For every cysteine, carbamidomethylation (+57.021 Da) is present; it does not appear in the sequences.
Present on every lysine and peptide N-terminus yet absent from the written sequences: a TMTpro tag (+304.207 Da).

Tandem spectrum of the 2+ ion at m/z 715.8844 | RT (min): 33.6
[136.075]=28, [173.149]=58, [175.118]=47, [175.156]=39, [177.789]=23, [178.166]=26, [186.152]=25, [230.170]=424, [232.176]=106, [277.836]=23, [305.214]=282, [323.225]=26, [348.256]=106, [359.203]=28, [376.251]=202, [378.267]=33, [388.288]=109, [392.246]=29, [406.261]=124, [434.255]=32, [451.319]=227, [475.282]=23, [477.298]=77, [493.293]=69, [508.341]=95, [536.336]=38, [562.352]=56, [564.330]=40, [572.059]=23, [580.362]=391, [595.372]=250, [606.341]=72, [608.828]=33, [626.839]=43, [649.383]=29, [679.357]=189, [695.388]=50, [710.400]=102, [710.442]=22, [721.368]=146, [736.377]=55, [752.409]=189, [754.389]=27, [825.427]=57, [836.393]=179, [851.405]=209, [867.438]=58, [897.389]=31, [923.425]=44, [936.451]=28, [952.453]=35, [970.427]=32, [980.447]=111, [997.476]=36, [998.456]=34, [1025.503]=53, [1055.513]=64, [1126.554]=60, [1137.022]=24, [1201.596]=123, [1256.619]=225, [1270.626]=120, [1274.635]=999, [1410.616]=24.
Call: ATEDDSGK
Chance of being right: 0.99
PTMs: only the fixed ones; Intensity explained: 32%; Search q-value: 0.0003; Order taken from the database: none
Ions assigned:
[136.075]=28 (?), [173.149]=58 (?), [175.118]=47 (?), [175.156]=39 (?), [177.789]=23 (?), [178.166]=26 (?), [186.152]=25 (?), [230.170]=424 (?), [232.176]=106 (?), [277.836]=23 (?), [305.214]=282 (whole tag), [323.225]=26 (?), [348.256]=106 (a1), [359.203]=28 (?), [376.251]=202 (b1), [378.267]=33 (?), [388.288]=109 (?), [392.246]=29 (?), [406.261]=124 (?), [434.255]=32 (?), [451.319]=227 (y1), [475.282]=23 (?), [477.298]=77 (b2), [493.293]=69 (?), [508.341]=95 (y2), [536.336]=38 (?), [562.352]=56 (?), [564.330]=40 (?), [572.059]=23 (?), [580.362]=391 (?), [595.372]=250 (y3), [606.341]=72 (b3), [608.828]=33 (?), [626.839]=43 (?), [649.383]=29 (?), [679.357]=189 (?), [695.388]=50 (?), [710.400]=102 (y4), [710.442]=22 (?), [721.368]=146 (b4), [736.377]=55 (?), [752.409]=189 (?), [754.389]=27 (?), [825.427]=57 (y5), [836.393]=179 (b5), [851.405]=209 (?), [867.438]=58 (?), [897.389]=31 (?), [923.425]=44 (b6), [936.451]=28 (y6-H2O), [952.453]=35 (a7), [970.427]=32 (?), [980.447]=111 (b7), [997.476]=36 (?), [998.456]=34 (?), [1025.503]=53 (?), [1055.513]=64 (y7), [1126.554]=60 (?), [1137.022]=24 (?), [1201.596]=123 (?), [1256.619]=225 (?), [1270.626]=120 (?), [1274.635]=999 (?), [1410.616]=24 (?).

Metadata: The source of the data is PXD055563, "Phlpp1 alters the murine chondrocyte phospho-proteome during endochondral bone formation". organism=Mus musculus. The sample: material: chondrocytes; extract: total protein (unenriched); fraction: 03. enzyme=trypsin. Data were collected on Orbitrap Fusion Lumos.